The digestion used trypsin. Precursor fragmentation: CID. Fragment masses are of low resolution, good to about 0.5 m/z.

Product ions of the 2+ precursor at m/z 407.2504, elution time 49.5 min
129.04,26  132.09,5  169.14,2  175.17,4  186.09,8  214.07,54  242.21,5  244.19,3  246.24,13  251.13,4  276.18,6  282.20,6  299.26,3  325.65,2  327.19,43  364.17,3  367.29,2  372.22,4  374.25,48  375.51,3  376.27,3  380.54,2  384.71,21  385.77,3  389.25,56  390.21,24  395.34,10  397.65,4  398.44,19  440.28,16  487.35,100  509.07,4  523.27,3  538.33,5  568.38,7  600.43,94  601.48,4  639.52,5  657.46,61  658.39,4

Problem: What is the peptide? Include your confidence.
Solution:
1) (cam)-VGLLQAR (fairly high)

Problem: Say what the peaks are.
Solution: 175.17 -> y(1); 246.24 -> y(2); 374.25 -> y(3); 487.35 -> y(4); 244.19 -> y(4)^2; 600.43 -> y(5); 657.46 -> y(6); 214.07 -> b(2); 327.19 -> b(3); 440.28 -> b(4); 568.38 -> b(5); 129.04 -> a(1); 186.09 -> a(2); 299.26 -> a(3); 398.44 -> parent-H2O^2; 601.48 -> y(5) isotope; 658.39 -> y(6) isotope

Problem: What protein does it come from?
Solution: Probable 6-phospho-beta-glucosidase (licH, P46320), residues 90 to 96.

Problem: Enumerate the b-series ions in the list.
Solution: b2, b3, b4 and b5.